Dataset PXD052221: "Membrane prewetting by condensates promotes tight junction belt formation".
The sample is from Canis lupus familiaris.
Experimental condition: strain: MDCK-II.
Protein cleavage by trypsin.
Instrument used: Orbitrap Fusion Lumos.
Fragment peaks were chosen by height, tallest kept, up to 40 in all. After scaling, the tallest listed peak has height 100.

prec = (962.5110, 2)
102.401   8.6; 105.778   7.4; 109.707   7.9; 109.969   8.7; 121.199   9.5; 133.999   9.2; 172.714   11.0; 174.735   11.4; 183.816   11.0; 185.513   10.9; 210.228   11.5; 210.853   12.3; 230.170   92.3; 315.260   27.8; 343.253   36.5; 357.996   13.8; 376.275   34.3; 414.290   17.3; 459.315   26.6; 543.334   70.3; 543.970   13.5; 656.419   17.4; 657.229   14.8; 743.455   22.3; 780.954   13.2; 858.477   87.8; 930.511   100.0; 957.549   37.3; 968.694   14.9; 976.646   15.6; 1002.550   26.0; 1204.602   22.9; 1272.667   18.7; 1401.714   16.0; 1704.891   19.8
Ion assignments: {"whole tag": 230.170, "a1": 315.260, "b1": 343.253, "y1": 376.275, "b2": 414.290, "y2-64": 459.315, "b3": 543.334, "b4": 656.419, "b5": 743.455, "b6": 858.477, "precursor-64^2+": 930.511, "b7": 957.549, "y6-64": 1002.550, "y8-64": 1204.602, "b9": 1272.667, "b10": 1401.714}
ID: [+229.1629]-LAEISDVWEEM[+15.9949]K[+229.1629]
Confidence in the match: very high
Modifications: a TMT 6/10/11-plex tag on the N-terminus, oxidation on M11 and a TMT 6/10/11-plex tag on K12
Monoisotopic mass: 1923.0065 Da
Share of listed intensity explained: 74%
Bond coverage: 10 of 11
Organism: Canis lupus
Measured neutral mass: 1923.007 Da